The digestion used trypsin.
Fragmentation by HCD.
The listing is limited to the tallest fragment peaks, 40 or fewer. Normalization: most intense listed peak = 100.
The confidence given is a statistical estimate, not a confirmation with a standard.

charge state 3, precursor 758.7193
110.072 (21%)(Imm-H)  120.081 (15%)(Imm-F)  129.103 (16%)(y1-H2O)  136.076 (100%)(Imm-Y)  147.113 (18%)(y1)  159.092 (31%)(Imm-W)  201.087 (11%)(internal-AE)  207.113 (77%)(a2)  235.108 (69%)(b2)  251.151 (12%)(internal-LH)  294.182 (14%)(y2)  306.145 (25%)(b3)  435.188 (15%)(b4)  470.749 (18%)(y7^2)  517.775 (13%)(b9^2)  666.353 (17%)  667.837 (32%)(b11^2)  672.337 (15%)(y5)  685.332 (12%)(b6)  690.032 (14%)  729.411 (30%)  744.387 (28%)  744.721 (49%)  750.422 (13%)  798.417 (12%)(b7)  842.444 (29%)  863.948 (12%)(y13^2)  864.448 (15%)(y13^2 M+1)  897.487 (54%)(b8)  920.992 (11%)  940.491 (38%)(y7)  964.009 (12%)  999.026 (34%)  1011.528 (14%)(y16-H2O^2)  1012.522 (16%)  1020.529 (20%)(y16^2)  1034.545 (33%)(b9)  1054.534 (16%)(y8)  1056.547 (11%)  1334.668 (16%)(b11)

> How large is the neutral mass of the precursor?
Taking the proton mass 1.00728 off the m/z and then multiplying by 3 gives 2273.136 Da.

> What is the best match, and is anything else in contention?
#1 YAAELHLVHWNPK(carb)YNTFK - 0.99

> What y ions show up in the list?
y1, y2, y5, y7, y8, y13 and y16.

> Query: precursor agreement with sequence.
Referenced to the computed m/z of 758.7200, the error is -0.9 ppm.